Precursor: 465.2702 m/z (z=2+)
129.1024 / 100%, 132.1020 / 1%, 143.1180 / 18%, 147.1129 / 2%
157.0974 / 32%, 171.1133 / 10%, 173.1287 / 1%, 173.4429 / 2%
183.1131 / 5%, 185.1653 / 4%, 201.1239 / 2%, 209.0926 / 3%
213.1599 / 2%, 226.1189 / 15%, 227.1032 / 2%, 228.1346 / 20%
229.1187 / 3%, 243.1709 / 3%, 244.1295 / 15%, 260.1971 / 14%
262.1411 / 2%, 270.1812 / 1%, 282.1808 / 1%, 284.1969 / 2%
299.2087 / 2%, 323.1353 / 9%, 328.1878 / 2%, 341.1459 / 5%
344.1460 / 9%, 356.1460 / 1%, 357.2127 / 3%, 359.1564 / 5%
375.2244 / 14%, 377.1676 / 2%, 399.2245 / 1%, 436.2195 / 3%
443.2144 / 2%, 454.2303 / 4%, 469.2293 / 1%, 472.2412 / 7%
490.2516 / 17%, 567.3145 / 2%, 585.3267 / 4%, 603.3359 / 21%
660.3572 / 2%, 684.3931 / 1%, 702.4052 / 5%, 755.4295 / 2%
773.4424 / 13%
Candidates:
- GVAVLDDKL (tentative)
- GVAVIDDKL (tentative)
Leucine and isoleucine cannot be told apart here.
Annotation, taking the likeliest candidate: {"129.10": "a2", "157.10": "b2", "603.34": "y5", "228.13": "b3", "143.12": "int VA-CO", "490.25": "y4", "244.13": "int DK", "375.22": "y3", "260.20": "y2", "773.44": "y7", "171.11": "int VA", "344.15": "int LDD", "472.24": "y4-H2O", "702.41": "y6", "359.16": "int DDK", "585.33": "y5-H2O", "185.17": "int VL-CO", "229.12": "int LD", "357.21": "y3-H2O", "243.17": "y2-NH3", "755.43": "y7-H2O", "213.16": "int VL", "443.21": "int VLDD", "201.12": "int LD-CO", "284.20": "int AVL", "328.19": "int VLD", "684.39": "y6-H2O", "270.18": "int VAV", "399.22": "int AVLD", "132.10": "y1"}

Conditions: Material from Homo sapiens was analysed. Cryomilled cells lysed in IGEPAL buffer; HLA-I complexes captured with W6/32 antibody, eluted with 10% acetic acid, RP-HPLC fractionated into 48 fractions concatenated to 10; nanoLC C18 Orbitrap Fusion DDA, HCD, no enzyme. The peptides were analyzed without enzymatic digestion. Data were collected on Orbitrap Fusion.